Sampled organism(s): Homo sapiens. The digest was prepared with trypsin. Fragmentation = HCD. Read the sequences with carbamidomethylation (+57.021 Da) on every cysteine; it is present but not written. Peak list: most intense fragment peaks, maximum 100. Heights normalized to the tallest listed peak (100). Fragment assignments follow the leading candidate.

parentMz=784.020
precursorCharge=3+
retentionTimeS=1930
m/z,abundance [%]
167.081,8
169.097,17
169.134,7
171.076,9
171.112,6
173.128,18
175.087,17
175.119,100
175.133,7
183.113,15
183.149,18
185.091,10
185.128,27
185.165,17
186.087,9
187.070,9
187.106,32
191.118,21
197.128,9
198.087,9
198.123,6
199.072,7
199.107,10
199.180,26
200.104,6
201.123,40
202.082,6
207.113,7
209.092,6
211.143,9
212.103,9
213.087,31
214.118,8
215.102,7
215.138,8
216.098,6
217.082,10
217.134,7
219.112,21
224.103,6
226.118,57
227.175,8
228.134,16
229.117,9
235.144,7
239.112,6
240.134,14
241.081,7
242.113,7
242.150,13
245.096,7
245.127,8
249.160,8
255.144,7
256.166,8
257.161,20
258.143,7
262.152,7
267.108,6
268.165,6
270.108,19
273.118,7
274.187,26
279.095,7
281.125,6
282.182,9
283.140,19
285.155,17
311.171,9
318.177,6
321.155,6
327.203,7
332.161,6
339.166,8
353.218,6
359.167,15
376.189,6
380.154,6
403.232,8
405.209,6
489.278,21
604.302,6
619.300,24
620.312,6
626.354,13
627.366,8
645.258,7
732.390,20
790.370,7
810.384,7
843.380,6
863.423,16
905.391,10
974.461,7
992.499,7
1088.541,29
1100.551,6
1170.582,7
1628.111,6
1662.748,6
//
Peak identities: 175.119 [y(1)] | 186.087 [internal GAG] | 191.118 [a(2)] | 198.087 [internal GTG-H2O] | 216.098 [internal GTG] | 219.112 [b(2)] | 226.118 [internal AGP] | 257.161 [y(2)-NH3] | 262.152 [a(3)] | 270.108 [internal GPD] | 274.187 [y(2)] | 283.140 [internal GAGP] | 332.161 [internal MLS] | 403.232 [y(3)] | 619.300 [y(5)] | 732.390 [y(6)] | 863.423 [y(7)] | 974.461 [y(8)-NH3] | 1088.541 [y(9)]
First choice: AFAGTGTEEGAGPDPQMLSEEVR with an M+1 precursor
Est. probability: 0.75
Could also be: AFAGTGTEEGAGPDPQ[+0.9840]MLSEEVR (prob. 0.10)
The extra dalton could be deamidation or an isotope peak.
Organism: Homo sapiens